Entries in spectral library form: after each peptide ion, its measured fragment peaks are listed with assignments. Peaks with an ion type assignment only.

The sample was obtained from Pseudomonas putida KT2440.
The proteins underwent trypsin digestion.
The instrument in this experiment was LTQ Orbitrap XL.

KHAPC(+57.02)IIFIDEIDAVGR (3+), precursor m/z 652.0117
mass=874.423;height=1.00 y_8
mass=517.272;height=0.68 y_5
mass=402.245;height=0.42 y_4
mass=630.355;height=0.41 y_6
mass=759.397;height=0.39 y_7
mass=1134.572;height=0.38 y_10
mass=987.507;height=0.37 y_9
mass=707.365;height=0.31 b_6
mass=820.448;height=0.27 b_7
mass=484.264;height=0.25 b_8++
mass=967.519;height=0.25 b_8
mass=233.164;height=0.17 internal IF-CO
mass=410.726;height=0.15 b_7++
mass=354.185;height=0.14 b_6++
mass=232.139;height=0.08 y_2
mass=175.119;height=0.04 y_1
mass=261.158;height=0.04 internal IF
mass=371.174;height=0.04 internal PC(+57.02)I
Posterior probability: 99%